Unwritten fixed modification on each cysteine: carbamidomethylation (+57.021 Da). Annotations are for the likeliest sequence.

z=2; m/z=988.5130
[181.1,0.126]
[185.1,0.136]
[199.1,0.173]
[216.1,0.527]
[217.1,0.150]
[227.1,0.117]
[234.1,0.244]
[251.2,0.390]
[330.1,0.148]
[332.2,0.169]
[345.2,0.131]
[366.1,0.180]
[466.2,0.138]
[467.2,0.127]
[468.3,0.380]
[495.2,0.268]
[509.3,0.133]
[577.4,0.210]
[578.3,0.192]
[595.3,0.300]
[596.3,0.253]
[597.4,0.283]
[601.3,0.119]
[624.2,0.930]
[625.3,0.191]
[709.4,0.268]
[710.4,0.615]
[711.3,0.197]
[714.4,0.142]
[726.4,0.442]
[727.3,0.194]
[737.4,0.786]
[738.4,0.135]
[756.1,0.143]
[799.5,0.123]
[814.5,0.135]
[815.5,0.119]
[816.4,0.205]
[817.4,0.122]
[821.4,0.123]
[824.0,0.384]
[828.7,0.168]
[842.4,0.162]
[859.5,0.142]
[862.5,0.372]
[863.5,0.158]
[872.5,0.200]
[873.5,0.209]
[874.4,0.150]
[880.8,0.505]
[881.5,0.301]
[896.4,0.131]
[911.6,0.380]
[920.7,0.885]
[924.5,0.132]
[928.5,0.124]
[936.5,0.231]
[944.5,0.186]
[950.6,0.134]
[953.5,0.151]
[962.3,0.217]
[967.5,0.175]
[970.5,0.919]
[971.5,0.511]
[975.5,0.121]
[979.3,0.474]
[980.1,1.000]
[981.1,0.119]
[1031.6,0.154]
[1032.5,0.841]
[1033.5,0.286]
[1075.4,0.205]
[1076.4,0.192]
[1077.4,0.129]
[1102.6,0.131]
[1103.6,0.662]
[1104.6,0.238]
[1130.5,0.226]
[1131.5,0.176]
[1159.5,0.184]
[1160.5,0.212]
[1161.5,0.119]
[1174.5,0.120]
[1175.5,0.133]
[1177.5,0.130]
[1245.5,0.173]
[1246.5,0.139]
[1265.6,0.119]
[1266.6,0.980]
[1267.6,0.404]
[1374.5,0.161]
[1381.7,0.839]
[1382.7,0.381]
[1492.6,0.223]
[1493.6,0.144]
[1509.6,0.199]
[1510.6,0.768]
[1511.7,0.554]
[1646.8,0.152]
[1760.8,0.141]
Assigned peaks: 468.3 y3, 597.4 y4, 726.4 y5, 862.5 y6, 975.5 y7, 1032.5 y8, 1103.6 y9, 1266.6 y10, 1381.7 y11, 1510.6 y12, 756.1 y12++, 1646.8 y13, 824.0 y13++, 1760.8 y14, 880.8 y14++, 216.1 b2, 330.1 b3, 466.2 b4, 595.3 b5, 710.4 b6, 873.5 b7, 944.5 b8, 911.6 b15++, 199.1 b2-NH3, 979.3 p-H2O++, 711.3 b6 isotope, 727.3 y5 isotope, 863.5 y6 isotope, 874.4 b7 isotope, 1033.5 y8 isotope, 1104.6 y9 isotope, 1267.6 y10 isotope, 1382.7 y11 isotope, 1511.7 y12 isotope
Top hit: SQNK(+8.01)EDYAGLK(+8.01)EEFR(+10.01)K(+8.01)
Reliability: 99%
Mods: a heavy SILAC label on K4, a heavy SILAC label on K11, a heavy SILAC label on R15 and a heavy SILAC label on K16 | Chemical formula: C60[13C]24H132N14[15N]10O29 | Theoretical neutral mass: 1975.0101 Da | Precursor mass error: +0.7 ppm | Share of listed intensity explained: 46% | Bonds covered: 13 of 15 | Protein match: Glutathione S-transferase omega-1 (GSTO1, P78417) | Position in protein: 133-148 | Measured neutral mass: 1975.011 Da | Order taken from the database: S1-Q2, F14-R15

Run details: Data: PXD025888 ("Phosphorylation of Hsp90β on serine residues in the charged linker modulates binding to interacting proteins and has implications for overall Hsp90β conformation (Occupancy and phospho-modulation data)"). Taxonomy: Homo sapiens. Measurements were performed with Orbitrap Fusion as the instrument. Fragment tolerance: 0.5 m/z.